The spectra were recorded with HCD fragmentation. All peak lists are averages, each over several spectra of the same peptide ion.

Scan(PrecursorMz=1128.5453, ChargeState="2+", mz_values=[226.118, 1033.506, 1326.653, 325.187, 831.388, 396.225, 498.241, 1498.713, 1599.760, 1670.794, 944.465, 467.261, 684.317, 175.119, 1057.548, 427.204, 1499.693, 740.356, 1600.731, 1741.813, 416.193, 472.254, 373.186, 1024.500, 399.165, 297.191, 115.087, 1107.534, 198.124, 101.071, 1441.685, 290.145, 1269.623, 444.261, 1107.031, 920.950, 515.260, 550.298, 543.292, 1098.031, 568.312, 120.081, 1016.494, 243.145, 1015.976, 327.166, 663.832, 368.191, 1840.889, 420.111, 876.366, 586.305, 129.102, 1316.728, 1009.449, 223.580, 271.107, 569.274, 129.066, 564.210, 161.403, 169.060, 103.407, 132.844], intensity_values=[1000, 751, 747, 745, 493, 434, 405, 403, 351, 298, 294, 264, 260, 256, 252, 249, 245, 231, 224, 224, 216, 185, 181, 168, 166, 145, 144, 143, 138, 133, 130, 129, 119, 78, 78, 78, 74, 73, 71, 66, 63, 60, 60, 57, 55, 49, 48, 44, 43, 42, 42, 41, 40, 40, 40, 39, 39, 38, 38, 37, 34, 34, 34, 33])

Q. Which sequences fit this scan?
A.
  [+43.0058]-FPQVAATGDGPDIIFWAHDR, 0.99

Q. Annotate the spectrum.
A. int. PQ 226.118, y19^2 1033.506, y11 1326.653, int. PQV 325.187, y6 831.388, int. PQVA 396.225, y4 498.241, y13 1498.713, y14 1599.760, y15 1670.794, y7 944.465, int. PQVAA 467.261, y5 684.317, y1 175.119, y8 1057.548, y3 427.204, y13 13C 1499.693, y16 1741.813, b3 416.193, y19-H2O^2 1024.500, b3-NH3 399.165, int. PQ-CO 198.124, imm(Q) 101.071, y12 1441.685, y2 290.145, y10 1269.623, y17^2 920.950, b4 515.260, int. PQVAAT 568.312, imm(F) 120.081, y11^2 663.832, y17 1840.889, b5 586.305, b5-NH3 569.274